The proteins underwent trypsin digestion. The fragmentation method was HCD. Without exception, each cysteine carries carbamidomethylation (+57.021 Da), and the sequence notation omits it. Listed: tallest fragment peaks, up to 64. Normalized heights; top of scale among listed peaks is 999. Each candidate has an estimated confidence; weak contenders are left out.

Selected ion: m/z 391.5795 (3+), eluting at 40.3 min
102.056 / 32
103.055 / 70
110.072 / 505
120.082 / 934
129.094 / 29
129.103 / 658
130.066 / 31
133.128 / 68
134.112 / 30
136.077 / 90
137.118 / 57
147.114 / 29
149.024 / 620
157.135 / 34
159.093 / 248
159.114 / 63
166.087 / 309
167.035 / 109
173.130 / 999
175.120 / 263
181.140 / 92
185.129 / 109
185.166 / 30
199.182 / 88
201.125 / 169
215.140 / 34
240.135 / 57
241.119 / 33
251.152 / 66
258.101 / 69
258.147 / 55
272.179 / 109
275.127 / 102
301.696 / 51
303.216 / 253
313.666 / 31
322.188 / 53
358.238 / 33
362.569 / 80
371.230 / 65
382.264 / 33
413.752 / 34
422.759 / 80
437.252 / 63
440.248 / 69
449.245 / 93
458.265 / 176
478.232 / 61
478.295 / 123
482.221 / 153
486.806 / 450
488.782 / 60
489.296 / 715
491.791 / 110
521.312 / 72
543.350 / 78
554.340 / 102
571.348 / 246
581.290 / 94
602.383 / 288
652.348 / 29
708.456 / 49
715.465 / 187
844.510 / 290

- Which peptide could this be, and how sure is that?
  SLKEILWKR
Certainty: secure, 99%

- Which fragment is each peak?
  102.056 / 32 E immonium
103.055 / 70 ?
110.072 / 505 ?
120.082 / 934 ?
129.094 / 29 ?
129.103 / 658 ?
130.066 / 31 ?
133.128 / 68 ?
134.112 / 30 ?
136.077 / 90 ?
137.118 / 57 ?
147.114 / 29 ?
149.024 / 620 ?
157.135 / 34 ?
159.093 / 248 W immonium
159.114 / 63 ?
166.087 / 309 ?
167.035 / 109 ?
173.130 / 999 a2
175.120 / 263 y1
181.140 / 92 ?
185.129 / 109 ?
185.166 / 30 ?
199.182 / 88 ?
201.125 / 169 b2
215.140 / 34 ?
240.135 / 57 int KE-H2O
241.119 / 33 ?
251.152 / 66 ?
258.101 / 69 ?
258.147 / 55 int KE
272.179 / 109 ?
275.127 / 102 ?
301.696 / 51 y4++
303.216 / 253 y2
313.666 / 31 ?
322.188 / 53 ?
358.238 / 33 y5++
362.569 / 80 y8+++
371.230 / 65 int LKE
382.264 / 33 ?
413.752 / 34 y6-H2O++
422.759 / 80 y6++
437.252 / 63 ?
440.248 / 69 ?
449.245 / 93 ?
458.265 / 176 b4
478.232 / 61 ?
478.295 / 123 y7-NH3++
482.221 / 153 ?
486.806 / 450 y7++
488.782 / 60 ?
489.296 / 715 y3
491.791 / 110 ?
521.312 / 72 ?
543.350 / 78 y8++
554.340 / 102 ?
571.348 / 246 b5
581.290 / 94 ?
602.383 / 288 y4
652.348 / 29 ?
708.456 / 49 ?
715.465 / 187 y5
844.510 / 290 y6